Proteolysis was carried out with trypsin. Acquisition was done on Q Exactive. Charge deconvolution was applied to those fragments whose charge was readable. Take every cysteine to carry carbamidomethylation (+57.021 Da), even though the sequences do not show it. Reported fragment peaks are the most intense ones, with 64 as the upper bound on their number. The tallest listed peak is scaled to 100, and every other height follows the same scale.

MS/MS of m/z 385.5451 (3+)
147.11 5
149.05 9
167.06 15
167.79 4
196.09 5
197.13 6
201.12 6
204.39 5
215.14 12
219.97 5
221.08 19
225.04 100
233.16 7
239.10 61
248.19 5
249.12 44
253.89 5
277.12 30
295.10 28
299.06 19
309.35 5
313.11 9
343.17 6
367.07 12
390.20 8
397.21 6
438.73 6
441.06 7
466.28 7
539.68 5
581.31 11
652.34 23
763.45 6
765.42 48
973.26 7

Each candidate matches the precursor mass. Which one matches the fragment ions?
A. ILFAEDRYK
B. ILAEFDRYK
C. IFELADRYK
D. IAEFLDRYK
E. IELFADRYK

C. Ion matches (b and y): 3 for A, 3 for B, 6 for C, 3 for D and 4 for E.

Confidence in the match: confident, 99%
Peaks accounted for: 147.11 = y1+ | 233.16 = a2+ | 343.17 = int ADR | 390.20 = b3+ | 438.73 = y7-H2O++ | 466.28 = y3+ | 581.31 = y4+ | 652.34 = y5+ | 765.42 = y6+